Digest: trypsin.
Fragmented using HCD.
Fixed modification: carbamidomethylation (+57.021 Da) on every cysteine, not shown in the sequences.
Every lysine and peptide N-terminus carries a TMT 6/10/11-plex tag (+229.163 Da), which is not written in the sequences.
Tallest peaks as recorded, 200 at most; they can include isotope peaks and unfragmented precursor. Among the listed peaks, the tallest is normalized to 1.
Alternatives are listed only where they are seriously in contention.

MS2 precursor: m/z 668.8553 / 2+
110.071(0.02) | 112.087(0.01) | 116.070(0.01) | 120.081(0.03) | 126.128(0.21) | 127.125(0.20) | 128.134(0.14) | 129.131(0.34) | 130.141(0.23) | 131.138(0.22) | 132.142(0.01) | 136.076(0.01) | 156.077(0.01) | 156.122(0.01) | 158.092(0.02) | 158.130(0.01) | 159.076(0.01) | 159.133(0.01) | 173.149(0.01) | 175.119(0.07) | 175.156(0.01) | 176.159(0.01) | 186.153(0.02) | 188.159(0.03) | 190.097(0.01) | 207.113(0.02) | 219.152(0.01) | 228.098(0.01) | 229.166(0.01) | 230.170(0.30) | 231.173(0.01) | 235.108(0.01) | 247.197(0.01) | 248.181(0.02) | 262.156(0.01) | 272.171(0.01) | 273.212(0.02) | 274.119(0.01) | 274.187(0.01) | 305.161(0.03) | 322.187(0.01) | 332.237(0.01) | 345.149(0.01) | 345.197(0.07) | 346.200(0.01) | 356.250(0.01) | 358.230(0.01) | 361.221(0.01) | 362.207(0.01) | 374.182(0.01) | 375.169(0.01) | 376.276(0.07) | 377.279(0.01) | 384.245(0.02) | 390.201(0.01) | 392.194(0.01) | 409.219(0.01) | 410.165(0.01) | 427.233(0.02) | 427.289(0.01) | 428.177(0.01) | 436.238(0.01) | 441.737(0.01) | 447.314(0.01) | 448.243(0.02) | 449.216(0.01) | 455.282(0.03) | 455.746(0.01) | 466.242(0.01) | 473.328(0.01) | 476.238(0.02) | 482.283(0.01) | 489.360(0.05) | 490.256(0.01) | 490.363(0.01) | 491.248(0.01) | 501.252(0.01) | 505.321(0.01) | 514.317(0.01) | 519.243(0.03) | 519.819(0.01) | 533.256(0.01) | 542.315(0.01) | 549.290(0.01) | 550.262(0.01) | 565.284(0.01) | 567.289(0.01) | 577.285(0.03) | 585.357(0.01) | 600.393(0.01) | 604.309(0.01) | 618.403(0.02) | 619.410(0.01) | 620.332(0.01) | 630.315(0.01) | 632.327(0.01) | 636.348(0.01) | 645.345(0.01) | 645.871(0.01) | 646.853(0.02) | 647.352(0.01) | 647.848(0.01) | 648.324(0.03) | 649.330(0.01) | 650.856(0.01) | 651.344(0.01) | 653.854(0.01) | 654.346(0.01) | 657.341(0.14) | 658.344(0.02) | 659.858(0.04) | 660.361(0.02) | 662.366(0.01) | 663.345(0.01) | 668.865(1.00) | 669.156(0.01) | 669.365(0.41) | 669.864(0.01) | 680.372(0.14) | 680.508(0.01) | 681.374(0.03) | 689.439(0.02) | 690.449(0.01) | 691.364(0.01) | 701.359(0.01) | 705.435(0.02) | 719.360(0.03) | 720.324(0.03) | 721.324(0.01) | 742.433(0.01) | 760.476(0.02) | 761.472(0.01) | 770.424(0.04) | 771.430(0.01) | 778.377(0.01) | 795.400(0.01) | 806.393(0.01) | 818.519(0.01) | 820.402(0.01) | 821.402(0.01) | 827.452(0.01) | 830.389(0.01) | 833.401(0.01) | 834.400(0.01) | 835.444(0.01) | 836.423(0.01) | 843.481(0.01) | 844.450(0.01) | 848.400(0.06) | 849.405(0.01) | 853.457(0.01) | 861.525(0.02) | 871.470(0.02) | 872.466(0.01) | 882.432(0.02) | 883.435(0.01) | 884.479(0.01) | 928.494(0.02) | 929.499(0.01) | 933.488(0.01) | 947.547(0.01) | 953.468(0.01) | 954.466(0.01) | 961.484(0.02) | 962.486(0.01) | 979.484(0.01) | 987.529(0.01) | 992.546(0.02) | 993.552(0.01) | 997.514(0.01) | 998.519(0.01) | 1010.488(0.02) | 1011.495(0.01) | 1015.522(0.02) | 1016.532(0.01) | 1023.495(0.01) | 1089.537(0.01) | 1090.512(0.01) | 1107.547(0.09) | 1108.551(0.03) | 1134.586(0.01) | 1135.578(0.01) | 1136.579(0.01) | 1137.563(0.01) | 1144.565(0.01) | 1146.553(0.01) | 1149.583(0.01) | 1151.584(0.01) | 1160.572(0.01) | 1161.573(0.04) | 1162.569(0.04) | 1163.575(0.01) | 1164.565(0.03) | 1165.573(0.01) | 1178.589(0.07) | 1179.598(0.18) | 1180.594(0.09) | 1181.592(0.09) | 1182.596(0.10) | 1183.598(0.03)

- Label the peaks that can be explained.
  112.09 is immonium R-NH3 | 120.08 is immonium F | 126.13 is reporter ion | 127.13 is reporter ion | 128.13 is reporter ion | 129.13 is reporter ion | 130.14 is reporter ion | 131.14 is reporter ion | 132.14 is reporter ion isotope | 158.09 is y1-NH3+ | 175.12 is y1+ | 230.17 is whole tag | 231.17 is whole tag isotope | 305.16 is y2-NH3+ | 322.19 is y2+ | 356.25 is a2+ | 384.25 is b2+ | 392.19 is y3-NH3+ | 409.22 is y3+ | 427.29 is a3+ | 449.22 is y4-NH3+ | 455.28 is b3+ | 466.24 is y4+ | 514.32 is a4+ | 542.32 is b4+ | 550.26 is y5-NH3+ | 567.29 is y5+ | 657.34 is b5+ | 658.34 is b5+ isotope | 659.86 is precursor-H2O++ | 660.36 is precursor-H2O++ isotope | 662.37 is y6-H2O+ | 663.35 is y6-NH3+ | 680.37 is y6+ | 681.37 is y6+ isotope | 742.43 is a6+ | 770.42 is b6+ | 771.43 is b6+ isotope | 778.38 is y7-NH3+ | 795.40 is y7+ | 843.48 is a7+ | 853.46 is b7-H2O+ | 871.47 is b7+ | 872.47 is b7+ isotope | 882.43 is y8+ | 883.44 is y8+ isotope | 928.49 is b8+ | 929.50 is b8+ isotope | 953.47 is y9+ | 954.47 is y9+ isotope | 987.53 is a9+ | 997.51 is b9-H2O+ | 998.52 is b9-H2O+ isotope | 1010.49 is y10+ | 1011.50 is y10+ isotope | 1015.52 is b9+ | 1016.53 is b9+ isotope

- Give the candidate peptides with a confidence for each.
  PGASDLTGSFR 0.99

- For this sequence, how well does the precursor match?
  Taking 668.8566 as the calculated m/z, the error equals -1.9 ppm.

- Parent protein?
  Dolichol-phosphate mannosyltransferase subunit 1 (DPM1, O60762, Homo sapiens), residues 178 to 188 (shared; other genes: 1).

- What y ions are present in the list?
  y1, y2, y3, y4, y5, y6, y7, y8, y9 and y10.